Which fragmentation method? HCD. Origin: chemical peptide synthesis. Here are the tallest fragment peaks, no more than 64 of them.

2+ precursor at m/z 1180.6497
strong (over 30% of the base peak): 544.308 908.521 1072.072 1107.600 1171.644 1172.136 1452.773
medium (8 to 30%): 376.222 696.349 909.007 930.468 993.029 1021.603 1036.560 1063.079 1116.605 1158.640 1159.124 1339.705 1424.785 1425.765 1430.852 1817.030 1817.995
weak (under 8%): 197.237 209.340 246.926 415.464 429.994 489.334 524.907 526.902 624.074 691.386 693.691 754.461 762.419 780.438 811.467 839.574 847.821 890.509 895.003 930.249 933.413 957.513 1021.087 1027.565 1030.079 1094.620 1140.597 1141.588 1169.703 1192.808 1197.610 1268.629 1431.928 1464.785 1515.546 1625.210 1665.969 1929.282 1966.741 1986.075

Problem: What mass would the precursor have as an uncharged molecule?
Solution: With 1.00728 as the proton mass, (m/z − 1.00728) × 2 = 2359.285 Da.

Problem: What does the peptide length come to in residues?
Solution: Residue count: 24.

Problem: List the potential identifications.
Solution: TAFGYRPHPLGAALPGPLPASAAK - 99%

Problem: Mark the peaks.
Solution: 376.222 y4; 544.308 y6 +PA; 811.467 y9 +GPL; 908.521 y10 +P; 1021.603 y11 +L; 1430.852 y16; 1021.087 y21++; 1094.620 y22++ +F; 696.349 b6; 930.468 b8 +PH; 1140.597 b10 +PL; 1197.610 b11 +G; 1268.629 b12 +A; 1339.705 b13 +A; 1452.773 b14 +L; 909.007 b18++; 957.513 b19++ +P; 993.029 b20++ +A; 1036.560 b21++ +S; 1072.072 b22++ +A; 1107.600 b23++ +A; 890.509 y10-H2O; 1027.565 b21-H2O++; 1063.079 b22-H2O++; 1424.785 a14; 1171.644 p-H2O++; 1172.136 p-NH3++

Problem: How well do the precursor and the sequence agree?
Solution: Theoretical m/z 1180.6473; mass error +2.0 ppm.